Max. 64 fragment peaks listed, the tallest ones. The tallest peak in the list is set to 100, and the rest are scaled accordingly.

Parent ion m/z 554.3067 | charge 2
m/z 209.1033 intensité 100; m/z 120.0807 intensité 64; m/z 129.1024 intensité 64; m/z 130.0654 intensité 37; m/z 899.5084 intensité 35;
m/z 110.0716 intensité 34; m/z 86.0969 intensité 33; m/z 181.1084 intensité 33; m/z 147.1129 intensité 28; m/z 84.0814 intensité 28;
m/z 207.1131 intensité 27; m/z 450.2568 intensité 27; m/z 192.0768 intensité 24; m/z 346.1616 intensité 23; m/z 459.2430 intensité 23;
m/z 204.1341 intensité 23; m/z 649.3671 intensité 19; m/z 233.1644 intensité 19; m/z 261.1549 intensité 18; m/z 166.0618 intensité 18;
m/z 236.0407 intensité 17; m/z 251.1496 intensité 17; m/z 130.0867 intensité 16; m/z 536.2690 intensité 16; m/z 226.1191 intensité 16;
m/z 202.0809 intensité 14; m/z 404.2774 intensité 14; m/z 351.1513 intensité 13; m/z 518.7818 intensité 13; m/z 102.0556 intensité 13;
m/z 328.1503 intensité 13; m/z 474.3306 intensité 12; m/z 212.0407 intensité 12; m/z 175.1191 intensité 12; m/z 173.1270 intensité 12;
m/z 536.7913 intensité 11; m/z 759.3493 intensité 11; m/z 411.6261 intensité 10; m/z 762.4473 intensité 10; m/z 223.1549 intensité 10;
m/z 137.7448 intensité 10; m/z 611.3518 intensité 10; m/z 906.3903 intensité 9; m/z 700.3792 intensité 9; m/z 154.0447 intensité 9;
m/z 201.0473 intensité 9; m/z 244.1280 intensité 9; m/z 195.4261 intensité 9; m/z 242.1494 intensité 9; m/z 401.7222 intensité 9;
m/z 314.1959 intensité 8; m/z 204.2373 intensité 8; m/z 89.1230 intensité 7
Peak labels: y1 +K 147.11 | y2 +N 261.15 | y5 +LQF 649.37 | y6 +L 762.45 | y7 +H 899.51 | y7++ 450.26 | y8++ +H 518.78 | b2 +AH 209.10 | b3 +H 346.16 | b4 +L 459.24 | b6 +LQ 700.38 | y1-H2O 129.10 | y1-NH3 130.09 | y2-NH3 244.13 | b3-H2O 328.15 | a2 181.11 | internal-HL-CO 223.15 | internal-LQ 242.15 | internal-HL 251.15 | K-NH3 immonium 84.08 | L/I immonium 86.10 | H immonium 110.07 | F immonium 120.08
Likeliest peptide: AHHLLQFNK - 0.99
Elemental formula: C51H78N16O12
Theoretical neutral mass: 1106.5985 Da
Matched intensity: 60%
Cleavages seen: 7 of 8
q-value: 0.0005
Protein: Synaptonemal complex protein ZIP1 (ZIP1, P31111)
Organism: Saccharomyces cerevisiae
Neutral mass: 1106.599 Da
Order taken from the database: L5-Q6

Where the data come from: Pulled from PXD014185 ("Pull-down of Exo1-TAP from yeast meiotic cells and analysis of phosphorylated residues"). Species of origin: Saccharomyces cerevisiae. Recorded for this sample: strain: VBD2070; material: meiotic cells; genotype: ndt80 deletion, Exo1-TAP, inducible CDC5; treatment: CDC5 induction; time: 8 h 15 min in meiosis (1 h 15 min after CDC5 induction); medium: sporulation medium; extract: Exo1-TAP pull-down, excised gel band. The sample was digested using trypsin. MS instrument: Q Exactive HF-X | fragmentation: HCD.